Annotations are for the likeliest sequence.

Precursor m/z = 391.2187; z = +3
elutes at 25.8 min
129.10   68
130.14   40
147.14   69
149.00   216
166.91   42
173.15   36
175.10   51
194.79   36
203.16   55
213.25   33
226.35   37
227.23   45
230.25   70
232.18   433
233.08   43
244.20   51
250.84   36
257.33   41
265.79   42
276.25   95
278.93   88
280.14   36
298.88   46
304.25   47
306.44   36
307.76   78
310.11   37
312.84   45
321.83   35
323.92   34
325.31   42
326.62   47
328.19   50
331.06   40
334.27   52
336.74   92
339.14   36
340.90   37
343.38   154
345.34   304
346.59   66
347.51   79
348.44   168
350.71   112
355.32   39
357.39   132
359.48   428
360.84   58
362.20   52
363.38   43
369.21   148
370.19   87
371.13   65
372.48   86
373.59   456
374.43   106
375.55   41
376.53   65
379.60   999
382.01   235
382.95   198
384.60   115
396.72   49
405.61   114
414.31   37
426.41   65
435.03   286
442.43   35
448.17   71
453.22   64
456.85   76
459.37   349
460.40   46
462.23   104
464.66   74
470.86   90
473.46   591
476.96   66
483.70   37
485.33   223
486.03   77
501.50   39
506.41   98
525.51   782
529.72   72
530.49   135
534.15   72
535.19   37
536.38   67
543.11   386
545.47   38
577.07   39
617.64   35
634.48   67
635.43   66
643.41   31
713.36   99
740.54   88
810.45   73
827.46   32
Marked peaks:
y2 +GR	232.18
y3 +L	345.34
y4 +N	459.37
y5 +A	530.49
y6 +I	643.41
y7 +P	740.54
y8^2 +K	435.03
y9^2 +T	485.33
y10^2 +N(+0.98)	543.11
b2 +SN(+0.98)	203.16
b3 +T	304.25
b7	713.36
b7^2	357.39
b8 +N	827.46
b9^2 +L	470.86
b7-H2O^2	348.44
a3	276.25
y4 13C	460.40
Hits:
  SN(+0.98)TKPIANLGR: 99%
Mods: deamidation on N2
Monoisotopic mass: 1170.6357 Da
Bonds covered: 9 of 10
Organism: Magallana gigas

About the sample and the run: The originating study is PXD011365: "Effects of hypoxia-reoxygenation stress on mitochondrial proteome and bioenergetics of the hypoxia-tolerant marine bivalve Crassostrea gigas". Species of origin: Magallana gigas. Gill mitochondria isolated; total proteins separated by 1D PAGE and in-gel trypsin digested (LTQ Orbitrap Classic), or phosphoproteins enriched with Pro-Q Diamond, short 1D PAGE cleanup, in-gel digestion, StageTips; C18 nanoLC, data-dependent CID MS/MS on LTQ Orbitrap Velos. Recorded for this sample: material: gill mitochondria. Proteins were subjected to digestion with trypsin. The fragmentation method was CID. Fragment m/z values are accurate only to about 0.5.